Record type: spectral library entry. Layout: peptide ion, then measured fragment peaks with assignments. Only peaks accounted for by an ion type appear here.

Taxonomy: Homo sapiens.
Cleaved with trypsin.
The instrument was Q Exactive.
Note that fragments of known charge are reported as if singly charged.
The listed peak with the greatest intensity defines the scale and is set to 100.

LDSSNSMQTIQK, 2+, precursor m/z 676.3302
pk 147.076 5 "SS-CO internal"; pk 147.113 38 "y1"; pk 175.071 10 "SS internal"
pk 187.143 4 "TI-CO internal"; pk 201.123 50 "a2"; pk 202.083 5 "SN internal"
pk 203.066 7 "DS internal"; pk 215.140 5 "TI internal"; pk 229.118 87 "b2"
pk 242.150 8 "IQ internal"; pk 257.161 29 "y2-H2O"; pk 258.144 54 "y2-NH3"
pk 275.170 48 "y2"; pk 289.115 11 "SSN internal"; pk 298.139 8 "b3-H2O"
pk 316.151 11 "b3"; pk 385.170 6 "b4-H2O"; pk 388.254 30 "y3"
pk 466.732 7 "y8-NH3^2"; pk 472.278 6 "y4-NH3"; pk 489.304 47 "y4"
pk 600.336 12 "y5-NH3"; pk 617.365 44 "y5"; pk 748.407 58 "y6"
pk 835.434 85 "y7"; pk 949.475 76 "y8"; pk 1019.487 9 "y9-NH3"
pk 1036.515 39 "y9"; pk 1106.520 9 "y10-NH3"; pk 1123.537 100 "y10"
pk 1238.554 45 "y11"
Confidence: 99%

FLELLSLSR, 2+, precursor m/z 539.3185
pk 175.118 3 "y1"; pk 215.139 4 "LE-CO internal"; pk 233.165 52 "a2"
pk 243.134 9 "LE internal"; pk 245.124 4 "y2-NH3"; pk 261.159 26 "b2"
pk 375.235 4 "y3"; pk 390.201 15 "b3"; pk 462.267 34 "y4"
pk 575.350 40 "y5"; pk 688.434 51 "y6"; pk 799.469 13 "y7-H2O"
pk 817.477 100 "y7"; pk 930.559 10 "y8"
Confidence: 99%